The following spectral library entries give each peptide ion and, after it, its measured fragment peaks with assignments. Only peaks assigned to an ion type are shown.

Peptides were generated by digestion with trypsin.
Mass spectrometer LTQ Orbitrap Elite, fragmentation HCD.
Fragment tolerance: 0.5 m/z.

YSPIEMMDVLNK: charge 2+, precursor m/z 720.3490
129.11 40.01 "y1-H2O"
147.07 21.48 "y1"
243.13 18.35 "y2-H2O"
244.14 19.04 "y2-NH3"
251.15 21.14 "b2"
261.13 28.42 "y2"
588.45 33.13 "y5"
595.35 84.33 "y10++"
702.29 21.61 "y6-NH3"
850.42 35.89 "y7"
979.51 100.00 "y8"
1092.78 19.56 "y9"
1189.65 37.18 "y10"
How sure: 0.99

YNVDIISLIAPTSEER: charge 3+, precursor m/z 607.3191
175.08 4.04 "y1"
278.09 10.82 "b2"
304.17 8.46 "y2"
359.85 49.00 "y6++ or b6++"
395.29 12.33 "y7++"
492.26 5.79 "b4"
520.28 10.88 "y4"
605.31 9.40 "b5"
621.33 12.94 "y5"
622.23 5.61 "y5 13C"
718.39 100.00 "y6 or b6"
787.41 21.39 "b7-H2O"
789.45 45.75 "y7"
790.45 18.36 "y7 13C"
805.43 8.86 "b7"
900.55 7.26 "b8-H2O"
902.50 17.25 "y8"
903.51 6.65 "y8 13C"
918.53 11.57 "b8"
919.50 7.92 "b8 13C"
How sure: 0.99

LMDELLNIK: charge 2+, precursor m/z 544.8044
129.02 10.71 "y1-H2O"
147.06 14.55 "y1"
217.14 85.79 "a2"
245.05 23.35 "b2"
360.13 11.82 "b3"
374.16 15.95 "y3"
469.32 8.86 "y4-H2O"
487.27 15.16 "y4"
600.38 15.06 "y5"
729.49 19.68 "y6"
844.46 100.00 "y7"
845.45 36.33 "y7 13C"
975.62 30.62 "y8"
976.63 14.40 "y8 13C"
How sure: 0.99

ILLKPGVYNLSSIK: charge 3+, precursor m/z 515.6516
136.11 31.35 "immonium Y"
147.11 14.07 "y1"
199.23 76.86 "a2"
227.18 34.45 "b2"
242.22 22.95 "y2-H2O"
283.15 7.91 "b5++"
347.28 8.75 "y3"
434.35 21.56 "y4"
539.49 96.63 "y10++"
547.33 13.78 "y5"
603.49 49.95 "y11++"
659.80 20.95 "y12++"
661.43 25.49 "y6"
662.41 8.49 "y6 13C"
716.70 41.65 "y13++"
721.49 19.75 "b7"
722.57 8.37 "b7 13C"
824.53 15.27 "y7"
825.47 7.16 "y7 13C"
980.60 10.72 "y9"
1060.59 7.23 "y10-NH3"
1077.65 100.00 "y10"
1078.62 56.20 "y10 13C"
How sure: 0.99

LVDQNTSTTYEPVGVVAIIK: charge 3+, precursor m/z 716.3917
185.16 17.66 "a2"
187.17 10.71 "y3++"
213.14 12.36 "b2"
327.18 7.66 "b6-H2O++"
444.34 7.78 "y4"
448.46 85.16 "y9++"
543.38 11.30 "y5"
642.51 10.19 "y6"
666.48 8.88 "b12-H2O++"
699.54 47.00 "y7"
700.51 16.72 "y7 13C"
798.60 17.38 "y8"
895.66 100.00 "y9"
896.67 47.61 "y9 13C"
901.68 14.22 "y17-H2O++"
942.47 19.86 "b9-H2O"
943.40 11.13 "b9-H2O 13C"
1024.64 12.15 "y10"
1025.61 9.64 "y10 13C"
1187.74 8.01 "y11"
How sure: 0.99

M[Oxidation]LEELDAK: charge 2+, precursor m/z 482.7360
120.02 11.68 "a1"
129.10 43.83 "y1-H2O"
147.12 40.58 "y1"
201.16 11.55 "y2-NH3"
218.21 100.00 "y2"
233.15 98.64 "a2"
261.15 34.51 "b2"
333.16 27.98 "y3"
390.18 18.80 "b3"
446.29 26.12 "y4"
557.26 16.37 "y5-H2O"
575.31 39.76 "y5"
686.37 17.19 "y6-H2O"
704.39 87.93 "y6"
705.35 29.27 "y6 13C"
817.46 21.95 "y7"
How sure: 0.99